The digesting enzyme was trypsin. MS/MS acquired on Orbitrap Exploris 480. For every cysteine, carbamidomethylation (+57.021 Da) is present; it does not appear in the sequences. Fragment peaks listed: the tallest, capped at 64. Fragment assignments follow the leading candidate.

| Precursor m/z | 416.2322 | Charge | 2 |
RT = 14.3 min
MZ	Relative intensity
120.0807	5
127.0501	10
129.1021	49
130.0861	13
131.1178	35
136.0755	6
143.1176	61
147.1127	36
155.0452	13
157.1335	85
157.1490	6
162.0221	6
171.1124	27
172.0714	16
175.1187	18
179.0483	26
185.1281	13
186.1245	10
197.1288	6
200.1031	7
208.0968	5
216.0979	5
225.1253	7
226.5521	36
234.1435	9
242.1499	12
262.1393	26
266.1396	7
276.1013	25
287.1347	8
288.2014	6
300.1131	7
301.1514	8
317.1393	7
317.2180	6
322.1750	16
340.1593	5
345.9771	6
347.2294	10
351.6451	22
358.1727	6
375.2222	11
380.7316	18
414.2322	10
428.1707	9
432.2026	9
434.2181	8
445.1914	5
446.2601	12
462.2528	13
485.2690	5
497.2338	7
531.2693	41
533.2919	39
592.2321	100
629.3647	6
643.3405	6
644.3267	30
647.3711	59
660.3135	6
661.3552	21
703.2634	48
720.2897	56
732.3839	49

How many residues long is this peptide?
Residues: 8.

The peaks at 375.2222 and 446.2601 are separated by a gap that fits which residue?
The gap equals 71.0379 and corresponds to alanine (A), which has a residue mass of 71.0371.

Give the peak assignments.
a2 (143.1176) | y1-H2O (129.1021) | y7 (732.3839) | y5 (533.2919) | y1 (147.1127) | y6-NH3 (644.3267) | b2 (171.1124) | y2 (262.1393) | y6 (661.3552) | y6-H2O(2+) (322.1750) | y1-NH3 (130.0861) | y4 (446.2601) | y3 (375.2222) | AQS internal (287.1347) | y6-H2O (643.3405) | AQSA internal (358.1727)

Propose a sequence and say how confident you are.
1. VAQSAIDK [very high]
Probably co-isolated: ALGKDISK (2+), giving b2 (185.1281) | y2 (234.1435) | b3 (242.1499) | y3 (347.2294) | y4 (462.2528) | b5 (485.2690) | y6 (647.3711)